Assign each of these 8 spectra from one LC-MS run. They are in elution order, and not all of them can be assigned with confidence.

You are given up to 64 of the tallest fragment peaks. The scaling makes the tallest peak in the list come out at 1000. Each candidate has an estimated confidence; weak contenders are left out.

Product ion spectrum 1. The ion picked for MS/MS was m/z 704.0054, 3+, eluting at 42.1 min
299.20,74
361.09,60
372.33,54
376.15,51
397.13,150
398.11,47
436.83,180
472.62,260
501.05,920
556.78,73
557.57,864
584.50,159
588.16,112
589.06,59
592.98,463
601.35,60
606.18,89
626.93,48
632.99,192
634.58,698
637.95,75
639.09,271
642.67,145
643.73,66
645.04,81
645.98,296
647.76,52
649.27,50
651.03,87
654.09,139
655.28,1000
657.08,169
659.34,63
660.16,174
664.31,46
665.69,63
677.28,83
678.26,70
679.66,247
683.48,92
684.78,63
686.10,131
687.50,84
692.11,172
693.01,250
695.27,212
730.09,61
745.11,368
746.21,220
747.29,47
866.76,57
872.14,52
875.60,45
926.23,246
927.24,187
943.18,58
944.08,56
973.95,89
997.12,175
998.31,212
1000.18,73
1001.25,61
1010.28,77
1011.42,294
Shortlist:
1. [+229.1629]-AAAASAAEAGIAT[+79.9663]PGTEGER (confidence 90%)
Calculated mass: 2108.9942 Da
Error: +0.1 ppm
Observed mass: 2108.994 Da
Stretches of unproven order: A1-S5, A6-E8, P14-E17, G18-R20
Fragment ions:
299.20,74 (?)
361.09,60 (y3)
372.33,54 (?)
376.15,51 (?)
397.13,150 (?)
398.11,47 (?)
436.83,180 (?)
472.62,260 (?)
501.05,920 (b10 2+)
556.78,73 (?)
557.57,864 (b11 2+)
584.50,159 (?)
588.16,112 (?)
589.06,59 (?)
592.98,463 (b12 2+)
601.35,60 (b5)
606.18,89 (?)
626.93,48 (?)
632.99,192 (?)
634.58,698 (b13-H3PO4 2+)
637.95,75 (?)
639.09,271 (?)
642.67,145 (?)
643.73,66 (?)
645.04,81 (?)
645.98,296 (?)
647.76,52 (?)
649.27,50 (?)
651.03,87 (?)
654.09,139 (?)
655.28,1000 (?)
657.08,169 (?)
659.34,63 (?)
660.16,174 (?)
664.31,46 (?)
665.69,63 (?)
677.28,83 (?)
678.26,70 (?)
679.66,247 (?)
683.48,92 (?)
684.78,63 (?)
686.10,131 (?)
687.50,84 (?)
692.11,172 (?)
693.01,250 (?)
695.27,212 (?)
730.09,61 (?)
745.11,368 (y7)
746.21,220 (y7 13C)
747.29,47 (?)
866.76,57 (?)
872.14,52 (b8)
875.60,45 (?)
926.23,246 (y8)
927.24,187 (?)
943.18,58 (b9)
944.08,56 (?)
973.95,89 (?)
997.12,175 (y9)
998.31,212 (?)
1000.18,73 (?)
1001.25,61 (?)
1010.28,77 (?)
1011.42,294 (?)

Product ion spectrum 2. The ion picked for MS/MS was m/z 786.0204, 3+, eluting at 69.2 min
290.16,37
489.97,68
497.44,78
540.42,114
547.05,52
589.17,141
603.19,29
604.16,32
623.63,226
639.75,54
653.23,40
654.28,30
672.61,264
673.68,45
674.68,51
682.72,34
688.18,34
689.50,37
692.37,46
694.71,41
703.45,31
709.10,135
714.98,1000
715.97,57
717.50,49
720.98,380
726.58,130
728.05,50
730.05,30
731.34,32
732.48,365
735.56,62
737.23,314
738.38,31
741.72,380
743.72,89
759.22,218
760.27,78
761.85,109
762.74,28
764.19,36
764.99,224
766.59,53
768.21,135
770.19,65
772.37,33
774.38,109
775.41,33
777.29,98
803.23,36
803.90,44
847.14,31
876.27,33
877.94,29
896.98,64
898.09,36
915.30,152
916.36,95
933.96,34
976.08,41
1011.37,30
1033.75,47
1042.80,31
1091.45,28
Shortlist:
1. [+229.1629]-QVNSTSS[+79.9663]PS[+79.9663]PEHLLAEDR (confidence 50%)
2. [+229.1629]-QVNS[+79.9663]TSSPS[+79.9663]PEHLLAEDR (confidence 20%)
3. [+229.1629]-QVNSTS[+79.9663]SPS[+79.9663]PEHLLAEDR (confidence 10%)
4. [+229.1629]-QVNST[+79.9663]SSPS[+79.9663]PEHLLAEDR (confidence 5%)
The peaks do not settle the modification site.
Source protein: Uracil phosphoribosyltransferase homolog (Uprt, B1AVZ0)
Species: Mus musculus
Observed mass: 2355.039 Da
Fragment ions (best match):
290.16,37 (y2)
489.97,68 (?)
497.44,78 (?)
540.42,114 (y9 2+)
547.05,52 (?)
589.17,141 (?)
603.19,29 (y5)
604.16,32 (?)
623.63,226 (y10 2+ or y11-H3PO4 2+)
639.75,54 (?)
653.23,40 (?)
654.28,30 (?)
672.61,264 (y11 2+)
673.68,45 (?)
674.68,51 (?)
682.72,34 (?)
688.18,34 (?)
689.50,37 (?)
692.37,46 (?)
694.71,41 (?)
703.45,31 (b11-H3PO4 2+)
709.10,135 (?)
714.98,1000 (?)
715.97,57 (?)
717.50,49 (?)
720.98,380 (?)
726.58,130 (?)
728.05,50 (?)
730.05,30 (?)
731.34,32 (?)
732.48,365 (?)
735.56,62 (?)
737.23,314 (?)
738.38,31 (?)
741.72,380 (?)
743.72,89 (b11-H2O 2+ or b11-NH3 2+)
759.22,218 (b5)
760.27,78 (b5 13C)
761.85,109 (?)
762.74,28 (?)
764.19,36 (?)
764.99,224 (?)
766.59,53 (?)
768.21,135 (?)
770.19,65 (?)
772.37,33 (?)
774.38,109 (?)
775.41,33 (?)
777.29,98 (?)
803.23,36 (?)
803.90,44 (?)
847.14,31 (?)
876.27,33 (?)
877.94,29 (?)
896.98,64 (?)
898.09,36 (?)
915.30,152 (b7-H3PO4)
916.36,95 (b7-H3PO4 13C)
933.96,34 (b14 2+)
976.08,41 (?)
1011.37,30 (?)
1033.75,47 (?)
1042.80,31 (b17-H3PO4 2+)
1091.45,28 (b17 2+)

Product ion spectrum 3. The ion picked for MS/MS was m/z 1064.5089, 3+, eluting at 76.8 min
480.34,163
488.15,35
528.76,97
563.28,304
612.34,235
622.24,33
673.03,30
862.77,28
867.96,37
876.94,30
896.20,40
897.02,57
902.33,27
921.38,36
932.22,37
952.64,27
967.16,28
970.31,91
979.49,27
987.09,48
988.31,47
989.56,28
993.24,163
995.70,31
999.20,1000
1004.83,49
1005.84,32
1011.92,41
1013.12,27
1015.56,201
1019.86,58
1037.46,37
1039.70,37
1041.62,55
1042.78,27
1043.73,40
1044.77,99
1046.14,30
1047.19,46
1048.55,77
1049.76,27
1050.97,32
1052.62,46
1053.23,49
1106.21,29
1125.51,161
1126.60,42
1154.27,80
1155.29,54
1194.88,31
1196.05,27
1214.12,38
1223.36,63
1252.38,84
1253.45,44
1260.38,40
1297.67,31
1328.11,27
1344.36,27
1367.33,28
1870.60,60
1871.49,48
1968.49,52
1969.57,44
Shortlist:
1. [+229.1629]-EEPLS[+79.9663]EEEPC[+57.0215]TSTAVPS[+79.9663]PEK[+229.1629]K[+229.1629] (confidence 85%)
Calculated mass: 3190.5002 Da
Error: +1.4 ppm
Source protein: Nucleolar protein 58 (Nop58, Q6DFW4)
Species: Mus musculus
Observed mass: 3190.505 Da
Stretches of unproven order: E1-E2, P3-E8, P9-V15, P16-S17, P18-K21
Fragment ions:
480.34,163 (y4 2+)
488.15,35 (b2)
528.76,97 (y11-H3PO4 3+)
563.28,304 (y6-H3PO4 2+)
612.34,235 (y6 2+)
622.24,33 (?)
673.03,30 (?)
862.77,28 (?)
867.96,37 (?)
876.94,30 (?)
896.20,40 (b6-H3PO4)
897.02,57 (?)
902.33,27 (?)
921.38,36 (y13-H3PO4 2+)
932.22,37 (?)
952.64,27 (?)
967.16,28 (?)
970.31,91 (y13 2+)
979.49,27 (?)
987.09,48 (?)
988.31,47 (?)
989.56,28 (?)
993.24,163 (?)
995.70,31 (?)
999.20,1000 (?)
1004.83,49 (?)
1005.84,32 (?)
1011.92,41 (?)
1013.12,27 (?)
1015.56,201 (?)
1019.86,58 (?)
1037.46,37 (?)
1039.70,37 (?)
1041.62,55 (?)
1042.78,27 (?)
1043.73,40 (?)
1044.77,99 (?)
1046.14,30 (?)
1047.19,46 (?)
1048.55,77 (?)
1049.76,27 (?)
1050.97,32 (?)
1052.62,46 (?)
1053.23,49 (?)
1106.21,29 (?)
1125.51,161 (y6-H3PO4)
1126.60,42 (y6-H3PO4 13C)
1154.27,80 (b8-H3PO4)
1155.29,54 (b8-H3PO4 13C)
1194.88,31 (?)
1196.05,27 (?)
1214.12,38 (?)
1223.36,63 (y6)
1252.38,84 (b8)
1253.45,44 (b8 13C)
1260.38,40 (?)
1297.67,31 (?)
1328.11,27 (?)
1344.36,27 (?)
1367.33,28 (?)
1870.60,60 (b15-H3PO4)
1871.49,48 (b15-H3PO4 13C)
1968.49,52 (b15)
1969.57,44 (b15 13C)

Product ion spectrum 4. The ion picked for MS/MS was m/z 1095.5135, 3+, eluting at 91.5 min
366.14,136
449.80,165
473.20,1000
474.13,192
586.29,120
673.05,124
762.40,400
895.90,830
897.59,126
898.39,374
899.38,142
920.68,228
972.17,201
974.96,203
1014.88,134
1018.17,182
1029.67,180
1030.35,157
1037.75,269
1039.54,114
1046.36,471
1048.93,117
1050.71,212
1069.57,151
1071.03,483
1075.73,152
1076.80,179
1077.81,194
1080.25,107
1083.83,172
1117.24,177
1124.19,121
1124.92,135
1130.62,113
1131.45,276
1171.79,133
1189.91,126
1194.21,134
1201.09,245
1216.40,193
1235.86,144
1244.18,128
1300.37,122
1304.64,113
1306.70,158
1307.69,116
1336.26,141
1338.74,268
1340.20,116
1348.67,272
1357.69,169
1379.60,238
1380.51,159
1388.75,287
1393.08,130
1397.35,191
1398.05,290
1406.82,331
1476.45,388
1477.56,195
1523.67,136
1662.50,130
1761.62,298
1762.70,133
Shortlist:
1. [+229.1629]-TASIS[+79.9663]SS[+79.9663]PSEGTPAVGSYGC[+57.0215]TPQSLPK[+229.1629] (confidence 25%)
2. [+229.1629]-TAS[+79.9663]ISSS[+79.9663]PSEGTPAVGSYGC[+57.0215]TPQSLPK[+229.1629] (confidence 20%)
3. [+229.1629]-TASISS[+79.9663]S[+79.9663]PSEGTPAVGSYGC[+57.0215]TPQSLPK[+229.1629] (confidence 15%)
4. [+229.1629]-TASIS[+79.9663]S[+79.9663]SPSEGTPAVGSYGC[+57.0215]TPQSLPK[+229.1629] (confidence 5%)
The peaks do not settle the modification site.
Observed mass: 3283.519 Da
Fragment ions (best match):
366.14,136 (?)
449.80,165 (y6 2+)
473.20,1000 (y2)
474.13,192 (y2 13C)
586.29,120 (y3)
673.05,124 (?)
762.40,400 (y12 2+)
895.90,830 (y15 2+)
897.59,126 (?)
898.39,374 (y6)
899.38,142 (y6 13C)
920.68,228 (?)
972.17,201 (?)
974.96,203 (y17 2+)
1014.88,134 (b19-H3PO4 2+)
1018.17,182 (?)
1029.67,180 (?)
1030.35,157 (?)
1037.75,269 (?)
1039.54,114 (y18 2+)
1046.36,471 (?)
1048.93,117 (?)
1050.71,212 (?)
1069.57,151 (?)
1071.03,483 (?)
1075.73,152 (?)
1076.80,179 (?)
1077.81,194 (?)
1080.25,107 (?)
1083.83,172 (?)
1117.24,177 (?)
1124.19,121 (?)
1124.92,135 (?)
1130.62,113 (?)
1131.45,276 (y20 2+)
1171.79,133 (?)
1189.91,126 (?)
1194.21,134 (b21 2+)
1201.09,245 (?)
1216.40,193 (y9)
1235.86,144 (?)
1244.18,128 (?)
1300.37,122 (?)
1304.64,113 (?)
1306.70,158 (b23 2+)
1307.69,116 (?)
1336.26,141 (?)
1338.74,268 (?)
1340.20,116 (?)
1348.67,272 (?)
1357.69,169 (b25-H3PO4 2+)
1379.60,238 (y10)
1380.51,159 (y10 13C)
1388.75,287 (?)
1393.08,130 (y25-H3PO4 2+)
1397.35,191 (?)
1398.05,290 (?)
1406.82,331 (b25 2+)
1476.45,388 (b12-H2O)
1477.56,195 (?)
1523.67,136 (y12)
1662.50,130 (b14)
1761.62,298 (b15)
1762.70,133 (b15 13C)

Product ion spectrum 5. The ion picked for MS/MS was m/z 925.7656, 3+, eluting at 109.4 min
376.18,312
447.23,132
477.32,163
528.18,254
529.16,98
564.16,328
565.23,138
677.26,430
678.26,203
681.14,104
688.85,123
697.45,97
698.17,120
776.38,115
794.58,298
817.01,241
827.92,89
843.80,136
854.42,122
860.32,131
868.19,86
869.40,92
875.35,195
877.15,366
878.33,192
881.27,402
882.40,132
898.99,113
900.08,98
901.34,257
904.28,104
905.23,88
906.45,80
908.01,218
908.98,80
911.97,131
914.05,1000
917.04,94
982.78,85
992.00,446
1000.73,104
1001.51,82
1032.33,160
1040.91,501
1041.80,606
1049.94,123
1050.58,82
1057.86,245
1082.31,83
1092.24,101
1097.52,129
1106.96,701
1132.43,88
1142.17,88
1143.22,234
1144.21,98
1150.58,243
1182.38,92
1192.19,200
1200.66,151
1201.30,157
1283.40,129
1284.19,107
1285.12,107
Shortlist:
1. [+229.1629]-AASADS[+79.9663]TTEGT[+79.9663]PTDGFTVLSTK[+229.1629] (confidence 25%)
2. [+229.1629]-AAS[+79.9663]ADSTTEGT[+79.9663]PTDGFTVLSTK[+229.1629] (confidence 20%)
3. [+229.1629]-AAS[+79.9663]ADS[+79.9663]TTEGTPTDGFTVLSTK[+229.1629] (confidence 15%)
4. [+229.1629]-AASADST[+79.9663]TEGT[+79.9663]PTDGFTVLSTK[+229.1629] (confidence 5%)
The peaks do not settle the modification site.
Observed mass: 2774.275 Da
Fragment ions (best match):
376.18,312 (y1)
447.23,132 (?)
477.32,163 (y2)
528.18,254 (?)
529.16,98 (?)
564.16,328 (y3)
565.23,138 (y3 13C)
677.26,430 (y4)
678.26,203 (y4 13C)
681.14,104 (?)
688.85,123 (?)
697.45,97 (?)
698.17,120 (y11 2+)
776.38,115 (y5)
794.58,298 (?)
817.01,241 (y13 2+)
827.92,89 (?)
843.80,136 (?)
854.42,122 (?)
860.32,131 (?)
868.19,86 (?)
869.40,92 (?)
875.35,195 (?)
877.15,366 (y6)
878.33,192 (y6 13C)
881.27,402 (y14 2+)
882.40,132 (?)
898.99,113 (?)
900.08,98 (?)
901.34,257 (?)
904.28,104 (?)
905.23,88 (?)
906.45,80 (?)
908.01,218 (?)
908.98,80 (?)
911.97,131 (?)
914.05,1000 (?)
917.04,94 (?)
982.78,85 (y16 2+)
992.00,446 (?)
1000.73,104 (b18-H3PO4 2+ or b17 2+)
1001.51,82 (?)
1032.33,160 (?)
1040.91,501 (b18-H2O 2+)
1041.80,606 (?)
1049.94,123 (b18 2+)
1050.58,82 (?)
1057.86,245 (?)
1082.31,83 (?)
1092.24,101 (?)
1097.52,129 (b19-H2O 2+)
1106.96,701 (b19 2+)
1132.43,88 (?)
1142.17,88 (?)
1143.22,234 (b9)
1144.21,98 (b9 13C)
1150.58,243 (?)
1182.38,92 (b10-H2O)
1192.19,200 (?)
1200.66,151 (b21 2+)
1201.30,157 (?)
1283.40,129 (b11-H3PO4)
1284.19,107 (?)
1285.12,107 (?)

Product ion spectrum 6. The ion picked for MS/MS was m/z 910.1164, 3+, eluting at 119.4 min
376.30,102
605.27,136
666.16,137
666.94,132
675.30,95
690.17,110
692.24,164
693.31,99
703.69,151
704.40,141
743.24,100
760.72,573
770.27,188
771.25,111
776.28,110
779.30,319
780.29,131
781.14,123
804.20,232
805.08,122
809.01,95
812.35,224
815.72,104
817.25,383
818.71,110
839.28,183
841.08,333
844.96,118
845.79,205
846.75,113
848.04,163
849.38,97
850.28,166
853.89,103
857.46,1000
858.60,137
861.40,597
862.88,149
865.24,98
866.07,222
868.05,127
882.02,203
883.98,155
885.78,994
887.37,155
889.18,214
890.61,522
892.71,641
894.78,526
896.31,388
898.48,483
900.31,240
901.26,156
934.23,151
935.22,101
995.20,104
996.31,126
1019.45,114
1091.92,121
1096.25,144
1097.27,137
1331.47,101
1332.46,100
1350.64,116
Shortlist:
1. [+229.1629]-SNPLES[+79.9663]PDTVGLITSESSDNK[+229.1629] (confidence 75%)
2. [+229.1629]-SNPLESPDT[+79.9663]VGLITSESSDNK[+229.1629] (confidence 15%)
3. [+229.1629]-S[+79.9663]NPLESPDTVGLITSESSDNK[+229.1629] (confidence 5%)
The peaks do not settle the modification site.
Source protein: Histone-lysine N-methyltransferase 2C (Kmt2c, Q8BRH4)
Species: Mus musculus
Observed mass: 2727.327 Da
Fragment ions (best match):
376.30,102 (y1)
605.27,136 (y3)
666.16,137 (?)
666.94,132 (?)
675.30,95 (b10 2+ or y4-NH3)
690.17,110 (y11 2+)
692.24,164 (y4)
693.31,99 (?)
703.69,151 (b11 2+)
704.40,141 (?)
743.24,100 (?)
760.72,573 (b12 2+)
770.27,188 (b5)
771.25,111 (b5 13C)
776.28,110 (?)
779.30,319 (y5)
780.29,131 (y5 13C)
781.14,123 (?)
804.20,232 (?)
805.08,122 (?)
809.01,95 (?)
812.35,224 (?)
815.72,104 (?)
817.25,383 (b13 2+)
818.71,110 (?)
839.28,183 (?)
841.08,333 (?)
844.96,118 (?)
845.79,205 (?)
846.75,113 (?)
848.04,163 (y14 2+)
849.38,97 (?)
850.28,166 (?)
853.89,103 (?)
857.46,1000 (?)
858.60,137 (?)
861.40,597 (?)
862.88,149 (?)
865.24,98 (?)
866.07,222 (?)
868.05,127 (?)
882.02,203 (?)
883.98,155 (?)
885.78,994 (?)
887.37,155 (?)
889.18,214 (?)
890.61,522 (?)
892.71,641 (?)
894.78,526 (?)
896.31,388 (y15 2+)
898.48,483 (?)
900.31,240 (?)
901.26,156 (?)
934.23,151 (?)
935.22,101 (?)
995.20,104 (?)
996.31,126 (?)
1019.45,114 (?)
1091.92,121 (?)
1096.25,144 (y8)
1097.27,137 (?)
1331.47,101 (?)
1332.46,100 (?)
1350.64,116 (?)

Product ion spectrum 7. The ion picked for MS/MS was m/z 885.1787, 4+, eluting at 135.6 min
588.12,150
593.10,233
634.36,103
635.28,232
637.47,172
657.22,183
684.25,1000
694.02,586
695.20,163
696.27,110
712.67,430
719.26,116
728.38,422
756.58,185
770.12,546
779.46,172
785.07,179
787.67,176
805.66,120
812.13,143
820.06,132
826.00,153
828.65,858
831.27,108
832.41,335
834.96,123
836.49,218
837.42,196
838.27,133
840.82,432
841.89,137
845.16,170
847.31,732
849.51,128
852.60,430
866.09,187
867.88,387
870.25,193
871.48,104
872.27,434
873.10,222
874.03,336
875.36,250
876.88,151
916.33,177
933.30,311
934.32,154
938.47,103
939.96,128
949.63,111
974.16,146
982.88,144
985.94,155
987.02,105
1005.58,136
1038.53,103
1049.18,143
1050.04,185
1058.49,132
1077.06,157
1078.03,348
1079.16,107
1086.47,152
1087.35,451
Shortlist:
1. [+229.1629]-FHHNS[+79.9663]LEVLSTVSPLGSGPPS[+79.9663]PDVTGC[+57.0215]K[+229.1629] (confidence 30%)
2. [+229.1629]-FHHNSLEVLSTVS[+79.9663]PLGSGPPS[+79.9663]PDVTGC[+57.0215]K[+229.1629] (confidence 20%)
3. [+229.1629]-FHHNSLEVLS[+79.9663]TVSPLGSGPPS[+79.9663]PDVTGC[+57.0215]K[+229.1629] (confidence 15%)
4. [+229.1629]-FHHNSLEVLSTVSPLGS[+79.9663]GPPS[+79.9663]PDVTGC[+57.0215]K[+229.1629] (confidence 5%)
The peaks do not settle the modification site.
Observed mass: 3536.686 Da
Fragment ions (best match):
588.12,150 (?)
593.10,233 (?)
634.36,103 (?)
635.28,232 (?)
637.47,172 (b8 2+)
657.22,183 (?)
684.25,1000 (?)
694.02,586 (b9 2+)
695.20,163 (?)
696.27,110 (?)
712.67,430 (?)
719.26,116 (?)
728.38,422 (?)
756.58,185 (?)
770.12,546 (?)
779.46,172 (?)
785.07,179 (?)
787.67,176 (?)
805.66,120 (?)
812.13,143 (?)
820.06,132 (?)
826.00,153 (?)
828.65,858 (?)
831.27,108 (?)
832.41,335 (?)
834.96,123 (?)
836.49,218 (?)
837.42,196 (?)
838.27,133 (?)
840.82,432 (y14 2+)
841.89,137 (?)
845.16,170 (?)
847.31,732 (?)
849.51,128 (?)
852.60,430 (?)
866.09,187 (?)
867.88,387 (?)
870.25,193 (?)
871.48,104 (?)
872.27,434 (?)
873.10,222 (?)
874.03,336 (?)
875.36,250 (?)
876.88,151 (?)
916.33,177 (?)
933.30,311 (y16 2+)
934.32,154 (?)
938.47,103 (?)
939.96,128 (?)
949.63,111 (?)
974.16,146 (?)
982.88,144 (?)
985.94,155 (b15 2+)
987.02,105 (?)
1005.58,136 (y7)
1038.53,103 (?)
1049.18,143 (?)
1050.04,185 (?)
1058.49,132 (?)
1077.06,157 (?)
1078.03,348 (?)
1079.16,107 (?)
1086.47,152 (b18 2+ or b19-H3PO4 2+)
1087.35,451 (?)

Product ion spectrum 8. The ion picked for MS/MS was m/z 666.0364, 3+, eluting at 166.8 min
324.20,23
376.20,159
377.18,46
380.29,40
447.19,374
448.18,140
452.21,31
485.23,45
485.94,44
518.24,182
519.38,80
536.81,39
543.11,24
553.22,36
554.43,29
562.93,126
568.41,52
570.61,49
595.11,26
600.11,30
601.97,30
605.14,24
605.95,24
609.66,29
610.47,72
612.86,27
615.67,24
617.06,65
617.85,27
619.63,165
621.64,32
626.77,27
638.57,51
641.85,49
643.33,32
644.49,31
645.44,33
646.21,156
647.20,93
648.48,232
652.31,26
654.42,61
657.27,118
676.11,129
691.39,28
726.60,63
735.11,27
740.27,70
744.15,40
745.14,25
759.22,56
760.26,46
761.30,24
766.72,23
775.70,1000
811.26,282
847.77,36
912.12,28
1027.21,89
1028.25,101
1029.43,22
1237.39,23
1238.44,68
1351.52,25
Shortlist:
1. [+229.1629]-SFS[+79.9663]LPADPILQAAK[+229.1629] (confidence 90%)
2. [+229.1629]-S[+79.9663]FSLPADPILQAAK[+229.1629] (confidence 10%)
The peaks do not settle the modification site.
Calculated mass: 1995.0848 Da
Error: +1.3 ppm
Source protein: Protein phosphatase 1 regulatory subunit 3G (Ppp1r3g, Q9CW07)
Species: Mus musculus
Observed mass: 1995.087 Da
Stretches of unproven order: S1-L4, P5-D7
Fragment ions (best match):
324.20,23 (?)
376.20,159 (y1)
377.18,46 (y1 13C)
380.29,40 (?)
447.19,374 (y2)
448.18,140 (y2 13C)
452.21,31 (?)
485.23,45 (y7 2+)
485.94,44 (?)
518.24,182 (y3)
519.38,80 (y3 13C)
536.81,39 (?)
543.11,24 (?)
553.22,36 (?)
554.43,29 (?)
562.93,126 (b8 2+)
568.41,52 (?)
570.61,49 (?)
595.11,26 (?)
600.11,30 (?)
601.97,30 (?)
605.14,24 (?)
605.95,24 (?)
609.66,29 (?)
610.47,72 (?)
612.86,27 (?)
615.67,24 (?)
617.06,65 (?)
617.85,27 (?)
619.63,165 (b9 2+)
621.64,32 (?)
626.77,27 (?)
638.57,51 (?)
641.85,49 (?)
643.33,32 (?)
644.49,31 (?)
645.44,33 (?)
646.21,156 (y4 or b4-H3PO4)
647.20,93 (?)
648.48,232 (?)
652.31,26 (?)
654.42,61 (?)
657.27,118 (?)
676.11,129 (b10 2+)
691.39,28 (?)
726.60,63 (?)
735.11,27 (?)
740.27,70 (?)
744.15,40 (b4)
745.14,25 (b4 13C)
759.22,56 (y5)
760.26,46 (?)
761.30,24 (?)
766.72,23 (?)
775.70,1000 (b12 2+)
811.26,282 (b13 2+)
847.77,36 (?)
912.12,28 (?)
1027.21,89 (b7)
1028.25,101 (?)
1029.43,22 (?)
1237.39,23 (b9)
1238.44,68 (?)
1351.52,25 (?)

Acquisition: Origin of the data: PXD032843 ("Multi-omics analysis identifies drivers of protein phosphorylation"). The analysed material came from Mus musculus. Sample conditions: strain: Collaborative Cross strains (mixed in multiplex); material: liver; treatment: fasted 6 hours; extract: Fe-NTA phosphopeptide enrichment; multiplexed samples: male and female mice of 58 Collaborative Cross strains plus pooled reference. The digestion used trypsin. Ions fragmented via CID. Low-resolution MS/MS; allow 0.5 m/z on fragment masses.